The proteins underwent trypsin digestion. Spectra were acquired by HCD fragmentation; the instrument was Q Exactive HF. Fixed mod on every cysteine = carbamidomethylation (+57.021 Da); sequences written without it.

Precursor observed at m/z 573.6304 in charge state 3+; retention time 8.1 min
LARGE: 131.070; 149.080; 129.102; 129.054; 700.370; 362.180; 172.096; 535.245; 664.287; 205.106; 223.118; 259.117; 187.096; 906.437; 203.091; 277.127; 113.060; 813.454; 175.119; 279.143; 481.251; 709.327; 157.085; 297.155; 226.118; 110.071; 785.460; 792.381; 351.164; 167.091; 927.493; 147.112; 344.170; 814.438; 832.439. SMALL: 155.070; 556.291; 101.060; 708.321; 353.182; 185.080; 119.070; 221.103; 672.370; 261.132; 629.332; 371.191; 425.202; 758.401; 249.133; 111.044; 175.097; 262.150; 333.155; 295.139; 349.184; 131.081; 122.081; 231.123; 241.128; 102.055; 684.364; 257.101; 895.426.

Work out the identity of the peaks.
immonium E 102.055 | y3^2+ 175.097 | y1 175.119 | y2 262.150 | y3 349.184 | y5 535.245 | b7 629.332 | y6 664.287 | b8 700.370 | a9 785.460 | y7 792.381 | b9 813.454 | b10 927.493

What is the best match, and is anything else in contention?
ARGLSSGAINKEGESSR
Confidence: very strong, 99%

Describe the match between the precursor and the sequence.
The m/z should be 573.6309 in theory, so the error is -0.8 ppm.